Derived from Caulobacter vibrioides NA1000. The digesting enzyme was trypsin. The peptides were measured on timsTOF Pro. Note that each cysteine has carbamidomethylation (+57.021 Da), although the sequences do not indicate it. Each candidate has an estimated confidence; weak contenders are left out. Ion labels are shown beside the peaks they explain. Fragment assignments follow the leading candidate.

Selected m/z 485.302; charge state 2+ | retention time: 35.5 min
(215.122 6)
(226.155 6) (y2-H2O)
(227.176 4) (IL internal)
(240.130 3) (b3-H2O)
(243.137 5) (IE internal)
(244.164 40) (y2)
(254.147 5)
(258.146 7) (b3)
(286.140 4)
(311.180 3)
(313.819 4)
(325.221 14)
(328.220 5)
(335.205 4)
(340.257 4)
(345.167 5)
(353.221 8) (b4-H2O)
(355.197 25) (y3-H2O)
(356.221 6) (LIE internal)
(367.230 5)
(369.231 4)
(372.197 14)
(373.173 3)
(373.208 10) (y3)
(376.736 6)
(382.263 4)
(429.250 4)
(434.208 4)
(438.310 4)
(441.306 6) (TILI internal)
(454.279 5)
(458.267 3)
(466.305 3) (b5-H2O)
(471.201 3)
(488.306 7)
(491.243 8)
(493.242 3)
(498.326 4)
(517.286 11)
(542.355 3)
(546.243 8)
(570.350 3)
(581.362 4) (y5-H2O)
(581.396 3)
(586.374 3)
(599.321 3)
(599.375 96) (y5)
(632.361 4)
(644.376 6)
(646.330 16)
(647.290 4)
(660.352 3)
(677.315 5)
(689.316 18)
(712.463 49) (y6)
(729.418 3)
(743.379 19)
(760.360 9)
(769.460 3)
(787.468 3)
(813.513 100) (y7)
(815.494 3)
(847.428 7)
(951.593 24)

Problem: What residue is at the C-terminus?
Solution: Residue: lysine (K).

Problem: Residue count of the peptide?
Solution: A total of 9 residues.

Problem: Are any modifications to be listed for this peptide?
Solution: No, nothing to report.

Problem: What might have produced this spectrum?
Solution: GVTILIEPK - high, 99%

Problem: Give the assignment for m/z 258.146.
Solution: m/z 258.146 is assigned as b3, that is, the first 3 residues (GVT), charge 1+.

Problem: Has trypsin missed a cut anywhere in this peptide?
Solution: None were missed.